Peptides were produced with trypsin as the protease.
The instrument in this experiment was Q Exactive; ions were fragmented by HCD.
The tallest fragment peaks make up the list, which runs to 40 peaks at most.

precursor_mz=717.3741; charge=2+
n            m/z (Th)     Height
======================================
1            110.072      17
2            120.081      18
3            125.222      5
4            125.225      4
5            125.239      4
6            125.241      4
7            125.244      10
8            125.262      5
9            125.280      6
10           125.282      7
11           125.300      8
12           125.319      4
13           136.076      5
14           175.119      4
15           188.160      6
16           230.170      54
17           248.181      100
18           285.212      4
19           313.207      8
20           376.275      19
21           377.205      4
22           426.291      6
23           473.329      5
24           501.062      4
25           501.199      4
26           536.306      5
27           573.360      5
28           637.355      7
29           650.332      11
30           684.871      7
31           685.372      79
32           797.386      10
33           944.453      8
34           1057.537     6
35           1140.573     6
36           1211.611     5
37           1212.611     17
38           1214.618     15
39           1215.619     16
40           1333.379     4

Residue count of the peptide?
Peptide length = 7 residues.

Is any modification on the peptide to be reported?
Reportable modification: yes; a TMT 6/10/11-plex tag on the N-terminus, oxidation on M1, carbamidomethylation on C4, carbamidomethylation on C6 and a TMT 6/10/11-plex tag on K7.

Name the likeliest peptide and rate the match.
(tmt)-M(ox)LFC(cam)TC(cam)K(tmt)
P(correct): 0.99

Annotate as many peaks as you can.
y(1)	376.275
y(2)	536.306
y(5)	944.453
y(6)	1057.537
b(1)	377.205
b(3)	637.355
b(4)	797.386
b(2)-CH4SO	426.291
b(3)-CH4SO	573.360
precursor-CH4SO++	685.372
imm F	120.081
tag ion	230.170

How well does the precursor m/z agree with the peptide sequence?
The deviation from the calculated m/z of 717.3714 is +3.8 ppm.

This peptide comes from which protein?
Peroxisomal carnitine O-octanoyltransferase (CROT, A0A8C5C3R0), residues 157 to 163.

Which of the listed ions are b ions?
b1, b3 and b4.